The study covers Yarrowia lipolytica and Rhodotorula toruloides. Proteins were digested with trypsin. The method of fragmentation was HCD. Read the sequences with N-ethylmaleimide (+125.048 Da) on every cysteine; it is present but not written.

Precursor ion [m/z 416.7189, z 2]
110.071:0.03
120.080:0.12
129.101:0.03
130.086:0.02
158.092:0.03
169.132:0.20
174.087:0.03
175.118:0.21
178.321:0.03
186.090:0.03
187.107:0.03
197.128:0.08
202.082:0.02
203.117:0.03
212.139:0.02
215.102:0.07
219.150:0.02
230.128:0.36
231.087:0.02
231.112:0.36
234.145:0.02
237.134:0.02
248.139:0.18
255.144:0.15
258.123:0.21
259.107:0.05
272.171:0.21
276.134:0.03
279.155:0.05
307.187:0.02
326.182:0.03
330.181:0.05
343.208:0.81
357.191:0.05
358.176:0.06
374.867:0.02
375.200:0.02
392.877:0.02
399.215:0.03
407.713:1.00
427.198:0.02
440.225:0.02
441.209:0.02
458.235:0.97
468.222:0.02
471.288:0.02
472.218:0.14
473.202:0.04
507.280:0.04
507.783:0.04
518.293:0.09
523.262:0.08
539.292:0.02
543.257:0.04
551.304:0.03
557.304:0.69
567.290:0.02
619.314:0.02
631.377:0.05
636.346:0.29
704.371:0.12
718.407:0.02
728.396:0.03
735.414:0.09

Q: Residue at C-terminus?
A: Residue: arginine (R).

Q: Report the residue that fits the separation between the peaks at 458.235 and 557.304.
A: The difference is 99.069, which corresponds to valine (V), residue mass 99.068.

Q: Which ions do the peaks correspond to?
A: 120.080 (F immonium); 158.092 (y1-17); 175.118 (y1); 187.107 (int VD-28); 215.102 (int VD); 248.139 (a2); 255.144 (y2-17); 258.123 (b2-18); 259.107 (b2-17); 272.171 (y2); 276.134 (b2); 279.155 (y5(2+)); 326.182 (y3-17); 343.208 (y3); 357.191 (b3-18); 358.176 (b3-17); 375.200 (b3); 407.713 (precursor-18(2+)); 440.225 (y4-18); 441.209 (y4-17); 458.235 (y4); 472.218 (b4-18); 473.202 (b4-17); 539.292 (y5-18); 543.257 (b5-18); 557.304 (y5); 704.371 (y6)

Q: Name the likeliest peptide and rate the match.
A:
#1 QFVDAPR (confidence 99%)

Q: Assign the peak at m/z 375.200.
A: Identity of m/z 375.200: b3 - the first 3 residues (QFV), charge 1+.

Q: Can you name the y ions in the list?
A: y1, y2, y3, y4, y5 and y6.

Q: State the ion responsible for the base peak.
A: It is precursor-18(2+) at m/z 407.713: the whole peptide after loss of water.

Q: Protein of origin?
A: RHTO0S09e08174g1_1 (RHTO0S_09e08174g, A0A061B5H0, Rhodotorula toruloides), residues 607 to 613; number of other genes with the same peptide: 1.